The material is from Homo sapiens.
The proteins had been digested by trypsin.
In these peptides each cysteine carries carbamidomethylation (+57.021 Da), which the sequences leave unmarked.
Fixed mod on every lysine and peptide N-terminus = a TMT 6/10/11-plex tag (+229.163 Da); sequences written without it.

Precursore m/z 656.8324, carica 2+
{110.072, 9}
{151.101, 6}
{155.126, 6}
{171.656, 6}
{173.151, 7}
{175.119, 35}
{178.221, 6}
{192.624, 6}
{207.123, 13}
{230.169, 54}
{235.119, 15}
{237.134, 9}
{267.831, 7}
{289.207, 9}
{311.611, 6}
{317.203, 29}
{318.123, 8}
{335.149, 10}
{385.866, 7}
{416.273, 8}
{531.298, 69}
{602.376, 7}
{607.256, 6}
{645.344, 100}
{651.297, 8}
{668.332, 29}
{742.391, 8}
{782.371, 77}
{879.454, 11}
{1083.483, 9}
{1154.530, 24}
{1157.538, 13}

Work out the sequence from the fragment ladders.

The uncharged mass of the precursor at m/z 656.8324 (2+) is 1311.650 Da.

y ions: C-terminus first, starting mass water plus a proton (19.018):
y1 175.119: +156.101 = R
y2 335.149: +160.030 = C(+57.02)
y(n) 668.332: +333.183 = residues left unassigned
y(n) 782.371: +114.039 = N
MH+ minus the last y ion: 530.29 = tentatively D + W, after taking off the terminal +229.16, order unknown

We read the b series from the N-terminus, starting from a proton (1.007):
b1 317.203: +316.196 = S with the terminal +229.16
b2 416.273: +99.070 = V
b3 531.298: +115.025 = D
b4 645.344: +114.046 = N
b5 742.391: +97.047 = P
b6 879.454: +137.063 = H
Remaining mass between the last b ion and MH+ - H2O: 415.19 = residues left unassigned

Across the two ladders, b 879.454 to the complement of y 335.149: 99.06 = V

The assignment is SVDNPHVCR, and calculation gives its mass as 1311.656 Da.

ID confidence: very high, 99%
Fragment matches: {"immonium H": 110.072, "y1": 175.119, "PH-CO internal": 207.123, "tag ion": 230.169, "PH internal": 235.119, "HV internal": 237.134, "a1": 289.207, "b1": 317.203, "y2-NH3": 318.123, "y2": 335.149, "b2": 416.273, "b3": 531.298, "b4": 645.344, "y5-NH3": 651.297, "y5": 668.332, "b5": 742.391, "y6": 782.371, "b6": 879.454}